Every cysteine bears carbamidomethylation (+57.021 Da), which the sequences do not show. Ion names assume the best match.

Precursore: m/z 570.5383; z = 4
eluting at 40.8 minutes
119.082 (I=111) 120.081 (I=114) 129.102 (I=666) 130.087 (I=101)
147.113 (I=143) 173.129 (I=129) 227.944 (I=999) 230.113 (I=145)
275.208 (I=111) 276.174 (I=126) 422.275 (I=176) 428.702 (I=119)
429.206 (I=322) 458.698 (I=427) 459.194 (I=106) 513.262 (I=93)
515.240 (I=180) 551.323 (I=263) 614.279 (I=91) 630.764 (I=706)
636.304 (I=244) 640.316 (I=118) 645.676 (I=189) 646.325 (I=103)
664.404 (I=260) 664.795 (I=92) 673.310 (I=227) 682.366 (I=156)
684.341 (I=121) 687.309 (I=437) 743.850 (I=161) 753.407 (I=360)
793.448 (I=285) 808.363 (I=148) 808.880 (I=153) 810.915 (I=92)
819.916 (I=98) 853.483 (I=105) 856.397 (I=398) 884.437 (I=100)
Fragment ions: 147.113: y1 +K; 275.208: y2 +K; 422.275: y3 +F; 551.323: y4 +E; 664.404: y5 +I; 793.448: y6 +E; 819.916: y14++; 645.676: y17+++ +PAK; 513.262: y18++++ +D; 230.113: b2 +TQ; 630.764: b12++; 687.309: b13++ +I; 743.850: b14++ +L; 808.363: b15++ +E; 129.102: y1-H2O; 130.087: y1-NH3; 810.915: y14-H2O++; 856.397: b16-NH3++; 120.081: Imm-F
Call: TQDPAKAPNSPDILEIEFKK plus a calcium ion in place of two protons (+37.947 Da), site not determined
Probability correct: 90%

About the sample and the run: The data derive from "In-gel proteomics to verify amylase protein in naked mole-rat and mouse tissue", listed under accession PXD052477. Species listed for the study: Mus musculus and Heterocephalus glaber. The sample: extract: in-gel tryptic digest. The digesting enzyme was trypsin. Precursors were fragmented using HCD; instrument: Orbitrap Exploris 480.